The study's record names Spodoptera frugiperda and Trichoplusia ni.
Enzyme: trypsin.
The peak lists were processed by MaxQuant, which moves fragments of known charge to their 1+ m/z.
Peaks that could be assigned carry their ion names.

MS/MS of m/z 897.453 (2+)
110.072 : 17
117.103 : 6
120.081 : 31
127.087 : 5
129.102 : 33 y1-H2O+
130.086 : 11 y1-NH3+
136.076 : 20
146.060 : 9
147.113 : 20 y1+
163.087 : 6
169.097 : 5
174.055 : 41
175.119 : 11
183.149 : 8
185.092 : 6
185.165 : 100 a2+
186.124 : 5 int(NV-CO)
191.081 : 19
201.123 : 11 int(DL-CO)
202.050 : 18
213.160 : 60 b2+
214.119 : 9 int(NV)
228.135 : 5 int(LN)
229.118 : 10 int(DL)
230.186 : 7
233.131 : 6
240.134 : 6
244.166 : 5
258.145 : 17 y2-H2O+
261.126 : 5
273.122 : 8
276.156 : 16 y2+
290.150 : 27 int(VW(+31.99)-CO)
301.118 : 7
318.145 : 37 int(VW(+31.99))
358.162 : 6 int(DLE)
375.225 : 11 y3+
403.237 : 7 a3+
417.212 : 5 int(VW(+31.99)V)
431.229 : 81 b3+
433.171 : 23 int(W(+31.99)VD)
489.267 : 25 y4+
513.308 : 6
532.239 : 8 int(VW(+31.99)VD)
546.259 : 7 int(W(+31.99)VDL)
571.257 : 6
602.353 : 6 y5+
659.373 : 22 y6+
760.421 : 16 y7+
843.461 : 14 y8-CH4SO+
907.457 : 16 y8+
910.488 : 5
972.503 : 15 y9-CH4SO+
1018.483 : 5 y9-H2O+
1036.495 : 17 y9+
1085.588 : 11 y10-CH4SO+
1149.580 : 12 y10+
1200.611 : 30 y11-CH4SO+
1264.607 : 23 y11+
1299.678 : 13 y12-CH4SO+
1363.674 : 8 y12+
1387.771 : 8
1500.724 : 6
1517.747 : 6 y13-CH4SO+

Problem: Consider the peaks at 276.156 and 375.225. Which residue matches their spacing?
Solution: The spacing comes out at 99.069. That corresponds to valine (V), residue mass 99.068.

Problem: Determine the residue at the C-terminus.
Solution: It is lysine (K).

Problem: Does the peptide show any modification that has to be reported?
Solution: Yes, it is modified: dioxidation on W3 and oxidation on M8.

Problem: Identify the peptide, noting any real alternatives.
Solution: {"IVW(+31.99)VDLEM(+15.99)TGLNVEK": 0.90}